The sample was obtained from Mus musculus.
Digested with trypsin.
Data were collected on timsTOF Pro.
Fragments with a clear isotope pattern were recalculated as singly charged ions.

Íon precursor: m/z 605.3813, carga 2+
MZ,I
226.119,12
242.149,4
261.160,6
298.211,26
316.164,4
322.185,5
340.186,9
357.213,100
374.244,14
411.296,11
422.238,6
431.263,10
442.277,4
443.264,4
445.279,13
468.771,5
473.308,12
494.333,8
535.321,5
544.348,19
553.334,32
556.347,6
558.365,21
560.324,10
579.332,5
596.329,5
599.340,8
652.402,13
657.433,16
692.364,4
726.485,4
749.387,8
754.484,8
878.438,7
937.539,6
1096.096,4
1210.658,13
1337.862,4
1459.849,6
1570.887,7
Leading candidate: AIIIFVPVPQL
Posterior probability: 99%
Mods: none; Chemical formula: C61H100N12O13; Mass error: -4.3 ppm; Source protein: Small ribosomal subunit protein eS7 (Rps7, P62082); Residues: 59-69; Taxon: Mus musculus; Neutral mass: 1208.748 Da; Cleavage: one end was not made by the enzyme
Peak annotations: 226.119 (internal PQ) | 242.149 (y(2)-H2O) | 261.160 (internal IF) | 298.211 (b(3)) | 340.186 (y(3)-NH3) | 357.213 (y(3)) | 374.244 (internal IIF) | 411.296 (b(4)) | 422.238 (internal PVPQ) | 443.264 (internal FVPV) | 473.308 (internal IIFV) | 553.334 (y(5)) | 558.365 (b(5)) | 652.402 (y(6)) | 657.433 (b(6)) | 726.485 (a(7)) | 754.484 (b(7))